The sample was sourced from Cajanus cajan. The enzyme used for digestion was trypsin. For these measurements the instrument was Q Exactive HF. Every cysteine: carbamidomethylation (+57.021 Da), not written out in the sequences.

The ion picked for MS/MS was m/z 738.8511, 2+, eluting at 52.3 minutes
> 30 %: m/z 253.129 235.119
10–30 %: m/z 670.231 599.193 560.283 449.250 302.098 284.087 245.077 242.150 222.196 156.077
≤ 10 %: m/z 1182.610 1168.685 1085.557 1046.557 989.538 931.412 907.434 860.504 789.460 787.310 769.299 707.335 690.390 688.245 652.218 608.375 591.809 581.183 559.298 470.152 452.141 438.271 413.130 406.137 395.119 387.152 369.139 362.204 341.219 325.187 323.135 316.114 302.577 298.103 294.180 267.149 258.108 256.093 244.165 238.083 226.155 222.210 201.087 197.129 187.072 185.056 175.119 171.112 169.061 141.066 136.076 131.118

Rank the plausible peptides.
EGDEGEAVIQPVPH
Est. probability: 0.99

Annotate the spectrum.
{"156.077": "y1", "169.061": "b2-18", "171.112": "int AV", "187.072": "b2", "197.129": "int PV", "201.087": "int EA", "235.119": "y2-18", "242.150": "int IQ", "245.077": "int DE", "253.129": "y2", "258.108": "int GEA", "284.087": "b3-18", "294.180": "int PVP", "298.103": "int EGE-18", "302.098": "b3", "316.114": "int EGE", "325.187": "int QPV", "341.219": "int VIQ", "387.152": "int EGEA", "413.130": "b4-18", "438.271": "int VIQP", "449.250": "y4", "470.152": "b5-18", "560.283": "y5-17", "599.193": "b6-18", "670.231": "b7-18", "688.245": "b7", "690.390": "y6", "769.299": "b8-18", "787.310": "b8", "789.460": "y7", "860.504": "y8", "989.538": "y9", "1046.557": "y10"}

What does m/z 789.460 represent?
What appears at m/z 789.460 is y7, namely the last 7 residues (VIQPVPH), charge 1+.

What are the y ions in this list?
y1, y2, y4, y6, y7, y8, y9 and y10.

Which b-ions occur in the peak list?
b2, b3, b7 and b8.